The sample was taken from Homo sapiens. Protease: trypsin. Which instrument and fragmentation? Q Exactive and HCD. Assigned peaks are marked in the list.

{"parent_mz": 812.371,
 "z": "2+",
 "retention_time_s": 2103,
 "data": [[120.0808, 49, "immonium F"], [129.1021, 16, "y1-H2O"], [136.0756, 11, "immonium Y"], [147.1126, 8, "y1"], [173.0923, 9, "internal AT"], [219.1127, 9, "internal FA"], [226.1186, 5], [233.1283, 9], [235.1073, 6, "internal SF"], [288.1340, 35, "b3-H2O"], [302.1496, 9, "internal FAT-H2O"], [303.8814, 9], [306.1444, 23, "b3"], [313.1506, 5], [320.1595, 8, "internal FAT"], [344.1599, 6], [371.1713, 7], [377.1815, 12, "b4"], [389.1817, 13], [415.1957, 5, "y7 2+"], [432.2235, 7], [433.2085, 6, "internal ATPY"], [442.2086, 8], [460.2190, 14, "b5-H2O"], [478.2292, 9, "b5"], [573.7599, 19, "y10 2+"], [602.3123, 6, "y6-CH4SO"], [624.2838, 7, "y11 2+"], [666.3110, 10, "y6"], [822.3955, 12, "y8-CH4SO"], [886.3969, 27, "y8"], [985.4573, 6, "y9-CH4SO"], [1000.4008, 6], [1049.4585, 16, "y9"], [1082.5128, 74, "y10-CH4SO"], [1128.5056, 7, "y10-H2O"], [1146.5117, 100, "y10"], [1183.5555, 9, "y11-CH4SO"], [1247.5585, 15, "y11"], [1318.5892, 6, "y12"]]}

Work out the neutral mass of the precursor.
1622.727 Da, found by subtracting 1.00728 from the m/z and multiplying the difference by 2.

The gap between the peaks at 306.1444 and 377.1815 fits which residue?
The difference is 71.0371, which corresponds to alanine (A), residue mass 71.0371.

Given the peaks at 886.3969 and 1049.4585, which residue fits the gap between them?
Observed 163.0616, residue mass 163.0633, matched to tyrosine (Y).

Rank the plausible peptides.
ASFATPYGYAM(+15.99)ETAK - 99%

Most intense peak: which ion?
m/z 1146.5117: y10, the last 10 residues (PYGYAMETAK), charge 1+.

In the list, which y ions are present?
y1, y6, y7, y8, y9, y10, y11 and y12.

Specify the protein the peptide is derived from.
Probable bifunctional dTTP/UTP pyrophosphatase/methyltransferase protein (ASMTL, O95671), residues 49 to 63.

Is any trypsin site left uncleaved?
Missed sites: 0.